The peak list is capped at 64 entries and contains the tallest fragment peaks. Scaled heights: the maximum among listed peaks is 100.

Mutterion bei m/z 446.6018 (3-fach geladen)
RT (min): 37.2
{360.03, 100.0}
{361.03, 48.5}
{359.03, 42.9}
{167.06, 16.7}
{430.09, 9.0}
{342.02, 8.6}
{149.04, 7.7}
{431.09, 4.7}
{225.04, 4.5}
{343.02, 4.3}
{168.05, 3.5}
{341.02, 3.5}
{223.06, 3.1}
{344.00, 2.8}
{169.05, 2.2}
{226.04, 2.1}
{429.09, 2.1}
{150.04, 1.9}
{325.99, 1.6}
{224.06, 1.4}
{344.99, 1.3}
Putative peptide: TNTIARPLPINK
Confidence: toss-up
Measured neutral mass: 1336.784 Da
Peak annotations: nothing assigned

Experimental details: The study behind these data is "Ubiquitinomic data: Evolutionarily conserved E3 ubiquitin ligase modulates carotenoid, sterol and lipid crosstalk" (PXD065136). Sample source (organism): Phaffia rhodozyma. Recorded for this sample: strain: CBS 6938; material: cells; time: 12 h culture; extract: K-ε-GG ubiquitin remnant peptide enrichment. Digestion was done with trypsin. Measured on Q Exactive HF-X (HCD).